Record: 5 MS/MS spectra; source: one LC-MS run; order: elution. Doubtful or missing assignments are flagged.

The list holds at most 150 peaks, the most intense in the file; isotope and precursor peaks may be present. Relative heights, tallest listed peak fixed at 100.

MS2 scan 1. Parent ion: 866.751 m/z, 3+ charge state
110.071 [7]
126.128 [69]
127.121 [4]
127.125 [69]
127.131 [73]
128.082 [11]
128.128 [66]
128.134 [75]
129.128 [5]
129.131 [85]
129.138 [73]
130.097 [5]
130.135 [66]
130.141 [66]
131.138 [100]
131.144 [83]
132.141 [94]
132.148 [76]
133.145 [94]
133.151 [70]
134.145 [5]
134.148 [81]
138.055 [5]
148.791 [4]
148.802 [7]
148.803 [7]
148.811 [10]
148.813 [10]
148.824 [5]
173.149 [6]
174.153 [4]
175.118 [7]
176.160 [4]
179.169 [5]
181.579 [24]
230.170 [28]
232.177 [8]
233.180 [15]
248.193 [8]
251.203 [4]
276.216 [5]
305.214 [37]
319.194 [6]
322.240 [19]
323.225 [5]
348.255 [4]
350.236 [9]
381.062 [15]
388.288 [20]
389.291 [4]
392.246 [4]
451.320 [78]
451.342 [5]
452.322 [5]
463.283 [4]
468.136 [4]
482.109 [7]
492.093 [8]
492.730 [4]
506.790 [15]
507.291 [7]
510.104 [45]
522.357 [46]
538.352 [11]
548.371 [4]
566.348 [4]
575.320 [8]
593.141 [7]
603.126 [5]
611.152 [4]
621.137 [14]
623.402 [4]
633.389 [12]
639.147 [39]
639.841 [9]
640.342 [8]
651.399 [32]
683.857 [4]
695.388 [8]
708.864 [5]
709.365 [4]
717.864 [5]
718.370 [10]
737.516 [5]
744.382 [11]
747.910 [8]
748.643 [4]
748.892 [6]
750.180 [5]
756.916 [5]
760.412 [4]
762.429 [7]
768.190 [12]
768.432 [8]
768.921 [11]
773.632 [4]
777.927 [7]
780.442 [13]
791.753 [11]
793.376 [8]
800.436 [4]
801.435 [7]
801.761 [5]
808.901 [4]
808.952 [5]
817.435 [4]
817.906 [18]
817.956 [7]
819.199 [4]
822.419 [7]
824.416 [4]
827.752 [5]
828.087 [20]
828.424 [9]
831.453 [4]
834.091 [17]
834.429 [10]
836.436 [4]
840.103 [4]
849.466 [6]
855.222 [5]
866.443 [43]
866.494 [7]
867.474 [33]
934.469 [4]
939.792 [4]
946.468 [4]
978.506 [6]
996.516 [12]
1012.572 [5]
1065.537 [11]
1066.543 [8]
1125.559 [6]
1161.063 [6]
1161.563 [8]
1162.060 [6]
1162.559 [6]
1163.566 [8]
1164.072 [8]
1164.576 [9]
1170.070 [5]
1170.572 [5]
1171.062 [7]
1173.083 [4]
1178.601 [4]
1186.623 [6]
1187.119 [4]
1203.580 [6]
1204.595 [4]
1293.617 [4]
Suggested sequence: [+304.2071]-K[+304.2071]C[+57.0215]DHESS[+79.9663]PGTDEDK[+304.2071] selected as M+1 [likely]; [+304.2071]-K[+304.2071]C[+57.0215]DHES[+79.9663]SPGTDEDK[+304.2071] selected as M+1 [unlikely]
Localization is not certain.
Peaks accounted for (top candidate):
451.320 y1
566.348 y2
695.388 y3
1065.537 y7
737.516 b1
1012.572 b3
506.790 b3^2+
575.320 b4^2+
639.841 b5^2+
717.864 b7-H3PO4^2+
110.071 immonium H
305.214 whole tag
126.128 reporter ion
127.121 reporter ion
127.125 reporter ion
127.131 reporter ion
128.128 reporter ion
128.134 reporter ion
129.128 reporter ion
129.131 reporter ion
129.138 reporter ion
130.135 reporter ion
130.141 reporter ion
131.138 reporter ion
131.144 reporter ion
132.141 reporter ion
132.148 reporter ion
133.145 reporter ion
133.151 reporter ion
134.145 reporter ion
134.148 reporter ion
452.322 y1 13C
507.291 b3^2+ 13C
640.342 b5^2+ 13C
718.370 b7-H3PO4^2+ 13C
1066.543 y7 13C

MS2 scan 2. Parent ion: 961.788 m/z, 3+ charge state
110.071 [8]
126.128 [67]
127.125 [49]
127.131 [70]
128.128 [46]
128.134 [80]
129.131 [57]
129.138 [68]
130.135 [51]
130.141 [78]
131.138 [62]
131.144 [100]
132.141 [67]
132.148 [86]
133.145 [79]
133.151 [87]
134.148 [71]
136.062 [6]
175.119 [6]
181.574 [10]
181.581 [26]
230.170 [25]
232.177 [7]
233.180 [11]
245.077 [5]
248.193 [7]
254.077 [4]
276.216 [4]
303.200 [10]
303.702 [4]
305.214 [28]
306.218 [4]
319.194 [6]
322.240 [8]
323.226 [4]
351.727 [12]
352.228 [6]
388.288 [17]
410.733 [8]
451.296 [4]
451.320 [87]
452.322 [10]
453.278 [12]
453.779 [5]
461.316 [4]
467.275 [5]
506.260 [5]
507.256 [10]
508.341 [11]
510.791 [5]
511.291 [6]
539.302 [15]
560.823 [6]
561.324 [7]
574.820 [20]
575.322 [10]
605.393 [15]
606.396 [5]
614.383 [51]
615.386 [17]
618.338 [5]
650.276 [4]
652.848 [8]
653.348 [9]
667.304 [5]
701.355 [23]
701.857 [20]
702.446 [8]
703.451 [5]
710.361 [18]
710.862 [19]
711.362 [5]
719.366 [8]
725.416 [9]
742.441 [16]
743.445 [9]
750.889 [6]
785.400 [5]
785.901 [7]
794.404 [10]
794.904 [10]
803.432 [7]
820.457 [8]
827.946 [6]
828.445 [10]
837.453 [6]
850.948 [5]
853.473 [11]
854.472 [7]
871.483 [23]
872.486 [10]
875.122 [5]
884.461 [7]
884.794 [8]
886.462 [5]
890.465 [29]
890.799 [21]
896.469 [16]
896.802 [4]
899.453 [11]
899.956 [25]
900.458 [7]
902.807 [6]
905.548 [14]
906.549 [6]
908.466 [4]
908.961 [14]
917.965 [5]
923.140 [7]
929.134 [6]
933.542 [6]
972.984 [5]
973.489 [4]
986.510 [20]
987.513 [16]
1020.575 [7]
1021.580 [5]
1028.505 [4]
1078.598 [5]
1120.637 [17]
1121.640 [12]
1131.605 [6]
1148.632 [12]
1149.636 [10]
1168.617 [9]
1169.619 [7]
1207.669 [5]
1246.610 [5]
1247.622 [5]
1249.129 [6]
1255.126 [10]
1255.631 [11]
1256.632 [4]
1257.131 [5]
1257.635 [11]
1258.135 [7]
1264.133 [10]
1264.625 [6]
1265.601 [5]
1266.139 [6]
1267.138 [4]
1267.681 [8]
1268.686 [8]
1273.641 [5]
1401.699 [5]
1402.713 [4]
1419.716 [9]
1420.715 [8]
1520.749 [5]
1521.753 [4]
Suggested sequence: [+304.2071]-RTGSNISGASS[+79.9663]DVS[+79.9663]LDEQYK[+304.2071] selected as M+1 [probable]
Peaks accounted for:
451.320 y1
614.383 y2
742.441 y3
871.483 y4
986.510 y5
461.316 b1
820.457 b5
410.733 b5^2+
933.542 b6
467.275 b6^2+
1020.575 b7
510.791 b7^2+
539.302 b8^2+
1148.632 b9
574.820 b9^2+
618.338 b10^2+
725.416 y3-NH3
853.473 y4-H2O
1168.617 y7-H3PO4
1267.681 y8-H3PO4
803.432 b5-NH3
1131.605 b9-NH3
652.848 b11-H3PO4^2+
1419.716 b12-H3PO4
710.361 b12-H3PO4^2+
905.548 a6
1120.637 a9
305.214 whole tag
126.128 reporter ion
127.125 reporter ion
127.131 reporter ion
128.128 reporter ion
128.134 reporter ion
129.131 reporter ion
129.138 reporter ion
130.135 reporter ion
130.141 reporter ion
131.138 reporter ion
131.144 reporter ion
132.141 reporter ion
132.148 reporter ion
133.145 reporter ion
133.151 reporter ion
134.148 reporter ion
306.218 whole tag 13C
452.322 y1 13C
511.291 b7^2+ 13C
575.322 b9^2+ 13C
615.386 y2 13C
653.348 b11-H3PO4^2+ 13C
710.862 b12-H3PO4^2+ 13C
711.362 b12-H3PO4^2+ 13C2
743.445 y3 13C
854.472 y4-H2O 13C
872.486 y4 13C
906.549 a6 13C
987.513 y5 13C
1021.580 b7 13C
1121.640 a9 13C
1149.636 b9 13C
1169.619 y7-H3PO4 13C
1268.686 y8-H3PO4 13C
1420.715 b12-H3PO4 13C

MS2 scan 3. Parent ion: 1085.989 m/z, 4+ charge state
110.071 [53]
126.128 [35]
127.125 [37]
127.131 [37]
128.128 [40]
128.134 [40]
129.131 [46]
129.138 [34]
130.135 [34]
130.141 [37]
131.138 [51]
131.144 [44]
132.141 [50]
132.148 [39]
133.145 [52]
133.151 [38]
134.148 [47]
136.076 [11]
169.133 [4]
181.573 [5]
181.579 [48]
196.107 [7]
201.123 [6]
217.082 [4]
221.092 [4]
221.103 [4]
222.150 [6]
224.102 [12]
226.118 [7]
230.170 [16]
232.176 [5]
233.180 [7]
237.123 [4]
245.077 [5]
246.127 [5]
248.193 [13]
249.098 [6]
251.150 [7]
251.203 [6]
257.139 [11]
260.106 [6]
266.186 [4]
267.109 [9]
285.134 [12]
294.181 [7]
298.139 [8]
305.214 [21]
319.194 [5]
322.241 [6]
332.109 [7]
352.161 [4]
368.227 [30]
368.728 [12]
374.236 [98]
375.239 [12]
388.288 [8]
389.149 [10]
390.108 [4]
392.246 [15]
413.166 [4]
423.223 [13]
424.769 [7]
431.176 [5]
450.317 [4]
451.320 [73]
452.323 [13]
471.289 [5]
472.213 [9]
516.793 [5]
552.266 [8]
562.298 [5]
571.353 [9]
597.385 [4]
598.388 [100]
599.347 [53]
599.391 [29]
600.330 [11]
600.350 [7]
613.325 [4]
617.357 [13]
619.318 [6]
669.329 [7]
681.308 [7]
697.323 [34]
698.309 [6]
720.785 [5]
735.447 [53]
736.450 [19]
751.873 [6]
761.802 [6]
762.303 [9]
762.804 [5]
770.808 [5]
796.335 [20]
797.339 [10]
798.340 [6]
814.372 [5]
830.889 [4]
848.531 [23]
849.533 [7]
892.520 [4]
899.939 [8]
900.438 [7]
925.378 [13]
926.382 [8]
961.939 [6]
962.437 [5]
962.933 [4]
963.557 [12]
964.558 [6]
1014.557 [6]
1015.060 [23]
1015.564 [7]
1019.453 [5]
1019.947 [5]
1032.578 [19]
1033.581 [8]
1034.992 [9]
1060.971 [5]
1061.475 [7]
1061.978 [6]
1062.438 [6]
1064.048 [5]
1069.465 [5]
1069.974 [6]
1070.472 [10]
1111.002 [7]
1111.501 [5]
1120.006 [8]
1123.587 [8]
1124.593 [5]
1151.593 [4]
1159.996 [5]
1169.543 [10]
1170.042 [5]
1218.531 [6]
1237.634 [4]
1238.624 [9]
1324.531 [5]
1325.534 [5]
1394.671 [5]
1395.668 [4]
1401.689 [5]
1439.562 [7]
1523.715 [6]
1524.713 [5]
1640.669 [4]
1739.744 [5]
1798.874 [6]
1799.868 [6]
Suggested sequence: [+304.2071]-RSPQPPAEEDEDDFDDT[+79.9663]LVAIDTYNC[+57.0215]DLHFK[+304.2071] [unlikely]; [+304.2071]-RSPQPPAEEDEDDFDDTLVAIDT[+79.9663]YNC[+57.0215]DLHFK[+304.2071] [unlikely]
Localization is not certain.
Peaks accounted for (top candidate):
451.320 y1
598.388 y2
735.447 y3
368.227 y3^2+
848.531 y4
424.769 y4^2+
963.557 y5
1123.587 y6
562.298 y6^2+
1237.634 y7
619.318 y7^2+
1523.715 b11-NH3
298.139 internal PAE
389.149 internal C[+57.0215]DL
390.108 internal NC[+57.0215]D
110.071 immonium H
136.076 immonium Y
305.214 whole tag
126.128 reporter ion
127.125 reporter ion
127.131 reporter ion
128.128 reporter ion
128.134 reporter ion
129.131 reporter ion
129.138 reporter ion
130.135 reporter ion
130.141 reporter ion
131.138 reporter ion
131.144 reporter ion
132.141 reporter ion
132.148 reporter ion
133.145 reporter ion
133.151 reporter ion
134.148 reporter ion
368.728 y3^2+ 13C
452.323 y1 13C
599.391 y2 13C
736.450 y3 13C
849.533 y4 13C
964.558 y5 13C
1124.593 y6 13C
1524.713 b11-NH3 13C

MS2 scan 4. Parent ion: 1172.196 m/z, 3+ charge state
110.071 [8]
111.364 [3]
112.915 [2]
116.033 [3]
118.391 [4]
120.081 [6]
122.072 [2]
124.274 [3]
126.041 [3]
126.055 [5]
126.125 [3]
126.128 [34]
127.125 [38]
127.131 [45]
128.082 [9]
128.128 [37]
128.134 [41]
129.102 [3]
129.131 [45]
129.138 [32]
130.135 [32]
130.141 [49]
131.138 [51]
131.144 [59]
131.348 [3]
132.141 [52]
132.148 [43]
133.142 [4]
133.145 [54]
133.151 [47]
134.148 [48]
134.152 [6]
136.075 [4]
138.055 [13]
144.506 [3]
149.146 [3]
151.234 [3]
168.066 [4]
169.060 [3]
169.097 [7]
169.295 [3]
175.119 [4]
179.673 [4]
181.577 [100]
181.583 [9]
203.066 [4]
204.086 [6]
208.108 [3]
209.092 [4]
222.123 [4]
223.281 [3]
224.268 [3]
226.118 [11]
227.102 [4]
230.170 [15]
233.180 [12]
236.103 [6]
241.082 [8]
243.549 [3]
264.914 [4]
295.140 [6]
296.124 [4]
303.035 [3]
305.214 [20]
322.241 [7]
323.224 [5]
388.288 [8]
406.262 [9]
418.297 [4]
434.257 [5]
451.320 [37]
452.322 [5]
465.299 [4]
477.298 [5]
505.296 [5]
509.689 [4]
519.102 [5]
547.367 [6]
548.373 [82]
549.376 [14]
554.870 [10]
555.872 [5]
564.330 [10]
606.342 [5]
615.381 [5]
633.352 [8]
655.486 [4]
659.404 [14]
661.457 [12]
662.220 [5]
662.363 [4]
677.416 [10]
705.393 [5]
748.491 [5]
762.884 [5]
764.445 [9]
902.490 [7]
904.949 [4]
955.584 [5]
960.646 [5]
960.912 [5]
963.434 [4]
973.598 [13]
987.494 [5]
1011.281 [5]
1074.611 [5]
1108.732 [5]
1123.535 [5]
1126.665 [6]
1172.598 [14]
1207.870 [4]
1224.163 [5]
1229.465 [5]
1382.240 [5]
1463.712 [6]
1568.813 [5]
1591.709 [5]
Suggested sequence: [+304.2071]-TASISS[+79.9663]S[+79.9663]PSEGT[+79.9663]PAVGSYGC[+57.0215]TPQSLPK[+304.2071] [unlikely]; [+304.2071]-TASISS[+79.9663]S[+79.9663]PSEGTPAVGSYGC[+57.0215]T[+79.9663]PQSLPK[+304.2071] [unlikely]; [+304.2071]-TASISS[+79.9663]S[+79.9663]PSEGTPAVGS[+79.9663]YGC[+57.0215]TPQSLPK[+304.2071] [unlikely]; [+304.2071]-TASISS[+79.9663]S[+79.9663]PS[+79.9663]EGTPAVGSYGC[+57.0215]TPQSLPK[+304.2071] [unlikely]
Localization is not certain.
Peaks accounted for (top candidate):
451.320 y1
548.373 y2
661.457 y3
748.491 y4
973.598 y6
406.262 b1
477.298 b2
564.330 b3
677.416 b4
764.445 b5
955.584 y6-H2O
762.884 y11-NH3^2+
659.404 b4-H2O
136.075 immonium Y
305.214 whole tag
126.125 reporter ion
126.128 reporter ion
127.125 reporter ion
127.131 reporter ion
128.128 reporter ion
128.134 reporter ion
129.131 reporter ion
129.138 reporter ion
130.135 reporter ion
130.141 reporter ion
131.138 reporter ion
131.144 reporter ion
132.141 reporter ion
132.148 reporter ion
133.142 reporter ion
133.145 reporter ion
133.151 reporter ion
134.148 reporter ion
134.152 reporter ion
452.322 y1 13C
549.376 y2 13C

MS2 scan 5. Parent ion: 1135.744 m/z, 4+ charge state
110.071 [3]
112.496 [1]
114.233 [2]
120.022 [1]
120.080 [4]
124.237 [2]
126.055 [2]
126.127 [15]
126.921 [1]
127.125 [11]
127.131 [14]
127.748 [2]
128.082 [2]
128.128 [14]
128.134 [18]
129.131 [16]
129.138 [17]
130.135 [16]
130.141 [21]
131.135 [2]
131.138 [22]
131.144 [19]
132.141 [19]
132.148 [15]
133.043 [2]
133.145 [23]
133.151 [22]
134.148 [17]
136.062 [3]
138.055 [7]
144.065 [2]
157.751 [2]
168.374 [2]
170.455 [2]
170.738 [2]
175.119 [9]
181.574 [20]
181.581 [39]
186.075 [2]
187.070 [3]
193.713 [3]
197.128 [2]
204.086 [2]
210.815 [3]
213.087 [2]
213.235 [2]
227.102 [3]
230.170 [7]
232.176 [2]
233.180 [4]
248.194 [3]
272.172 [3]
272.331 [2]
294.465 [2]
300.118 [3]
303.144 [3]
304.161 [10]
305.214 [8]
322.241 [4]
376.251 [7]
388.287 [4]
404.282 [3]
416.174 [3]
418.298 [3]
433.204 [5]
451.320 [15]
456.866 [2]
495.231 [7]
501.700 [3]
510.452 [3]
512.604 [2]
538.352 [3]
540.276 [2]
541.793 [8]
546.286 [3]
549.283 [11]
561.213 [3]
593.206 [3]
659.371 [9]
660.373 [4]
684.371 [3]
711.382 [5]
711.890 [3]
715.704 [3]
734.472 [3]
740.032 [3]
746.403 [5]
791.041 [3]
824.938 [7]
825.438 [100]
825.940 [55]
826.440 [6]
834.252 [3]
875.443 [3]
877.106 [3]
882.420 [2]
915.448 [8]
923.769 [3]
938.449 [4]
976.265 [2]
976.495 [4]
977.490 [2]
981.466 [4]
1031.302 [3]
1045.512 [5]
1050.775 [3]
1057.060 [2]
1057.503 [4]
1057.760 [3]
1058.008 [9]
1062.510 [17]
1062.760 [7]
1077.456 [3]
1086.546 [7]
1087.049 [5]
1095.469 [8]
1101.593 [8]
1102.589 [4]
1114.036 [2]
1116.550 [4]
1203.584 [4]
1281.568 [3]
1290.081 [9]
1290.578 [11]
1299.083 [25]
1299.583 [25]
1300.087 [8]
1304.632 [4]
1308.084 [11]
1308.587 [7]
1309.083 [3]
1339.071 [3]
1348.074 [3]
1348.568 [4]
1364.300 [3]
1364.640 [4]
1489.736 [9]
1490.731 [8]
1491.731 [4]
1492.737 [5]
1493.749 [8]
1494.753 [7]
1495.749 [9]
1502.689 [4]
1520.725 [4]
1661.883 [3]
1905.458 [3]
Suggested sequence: [+304.2071]-EDITYRLPELDPRGS[+79.9663]DEENLDS[+79.9663]ETSAS[+79.9663]TESLLEER [likely]; [+304.2071]-EDITYRLPELDPRGS[+79.9663]DEENLDS[+79.9663]ETS[+79.9663]ASTESLLEER [unlikely]
Localization is not certain.
Peaks accounted for (top candidate):
175.119 y1
304.161 y2
433.204 y3
546.286 y4
659.371 y5
746.403 y6
875.443 y7
976.495 y8
549.283 b2
541.793 b6^2+
711.382 b9^2+
825.438 b11^2+
791.041 b17^3+
416.174 y3-NH3
1045.512 y9-H3PO4
1116.550 y10-H3PO4
1203.584 y11-H3PO4
1304.632 y12-H3PO4
1299.083 b19-NH3^2+
593.206 internal PRGS[+79.9663]D
305.214 whole tag
126.127 reporter ion
127.125 reporter ion
127.131 reporter ion
128.128 reporter ion
128.134 reporter ion
129.131 reporter ion
129.138 reporter ion
130.135 reporter ion
130.141 reporter ion
131.135 reporter ion
131.138 reporter ion
131.144 reporter ion
132.141 reporter ion
132.148 reporter ion
133.145 reporter ion
133.151 reporter ion
134.148 reporter ion
660.373 y5 13C
825.940 b11^2+ 13C
826.440 b11^2+ 13C2
977.490 y8 13C
1299.583 b19-NH3^2+ 13C
1300.087 b19-NH3^2+ 13C2

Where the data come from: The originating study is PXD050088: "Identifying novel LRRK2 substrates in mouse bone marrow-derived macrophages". The specimen is from Mus musculus. Recorded for this sample: material: bone marrow-derived macrophages. The proteins had been digested by trypsin. Mass spectrometer: Orbitrap Eclipse. Fragmentation method: HCD.